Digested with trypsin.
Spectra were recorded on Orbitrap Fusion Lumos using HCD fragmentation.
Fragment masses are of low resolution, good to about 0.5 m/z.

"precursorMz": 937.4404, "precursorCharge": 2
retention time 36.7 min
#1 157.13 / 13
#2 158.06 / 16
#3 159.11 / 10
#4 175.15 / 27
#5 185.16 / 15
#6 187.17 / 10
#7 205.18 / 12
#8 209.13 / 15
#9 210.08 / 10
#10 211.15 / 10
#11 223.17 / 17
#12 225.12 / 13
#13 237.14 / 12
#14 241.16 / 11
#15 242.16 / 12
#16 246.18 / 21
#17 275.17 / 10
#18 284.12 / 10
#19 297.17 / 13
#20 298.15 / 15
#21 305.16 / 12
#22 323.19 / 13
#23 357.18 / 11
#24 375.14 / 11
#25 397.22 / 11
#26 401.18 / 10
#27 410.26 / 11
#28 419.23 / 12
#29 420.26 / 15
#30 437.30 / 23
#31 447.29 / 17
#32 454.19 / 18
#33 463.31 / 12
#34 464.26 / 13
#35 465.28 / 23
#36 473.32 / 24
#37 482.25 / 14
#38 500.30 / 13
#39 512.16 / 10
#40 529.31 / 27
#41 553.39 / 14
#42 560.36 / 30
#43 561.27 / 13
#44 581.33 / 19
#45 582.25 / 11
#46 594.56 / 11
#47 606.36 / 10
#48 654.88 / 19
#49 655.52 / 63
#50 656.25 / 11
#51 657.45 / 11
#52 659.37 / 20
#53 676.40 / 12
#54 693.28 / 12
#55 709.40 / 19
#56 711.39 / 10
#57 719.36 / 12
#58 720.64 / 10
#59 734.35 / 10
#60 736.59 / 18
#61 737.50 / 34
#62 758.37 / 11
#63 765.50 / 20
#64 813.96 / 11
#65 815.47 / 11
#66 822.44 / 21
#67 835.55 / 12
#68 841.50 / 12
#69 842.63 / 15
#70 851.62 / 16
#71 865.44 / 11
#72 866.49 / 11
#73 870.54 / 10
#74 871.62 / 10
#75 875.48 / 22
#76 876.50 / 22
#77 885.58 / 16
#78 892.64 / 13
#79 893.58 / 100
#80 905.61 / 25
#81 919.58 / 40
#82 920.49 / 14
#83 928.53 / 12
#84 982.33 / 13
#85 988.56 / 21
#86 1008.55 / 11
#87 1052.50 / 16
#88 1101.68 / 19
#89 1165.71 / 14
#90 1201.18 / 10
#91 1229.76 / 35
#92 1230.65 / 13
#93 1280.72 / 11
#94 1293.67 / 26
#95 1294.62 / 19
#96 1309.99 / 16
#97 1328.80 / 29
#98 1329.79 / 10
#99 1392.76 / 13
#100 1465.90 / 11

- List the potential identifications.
  1. SPC(cam)HVQLFM(ox)TQPQER (99%)

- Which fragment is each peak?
  175.15	y(1)
529.31	y(4)
657.45	y(5)
758.37	y(6)
1052.50	y(8)
1165.71	y(9)
1293.67	y(10)
1392.76	y(11)
765.50	y(12)++
185.16	b(2)
482.25	b(4)
581.33	b(5)
709.40	b(6)
822.44	b(7)
464.26	b(4)-H2O
454.19	a(4)
553.39	a(5)
157.13	a(2) or y(1)-H2O
928.53	p-H2O++
1294.62	y(10) iso1

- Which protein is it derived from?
  60S ribosomal protein L17, putative (Tb10.61.2090, Q385T6), residues 142 to 156.

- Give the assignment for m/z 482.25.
  The m/z 482.25 peak is b(4), meaning the first 4 residues (SPCH), charge 1+.

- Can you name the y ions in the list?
  y1, y4, y5, y6, y8, y9, y10, y11 and y12.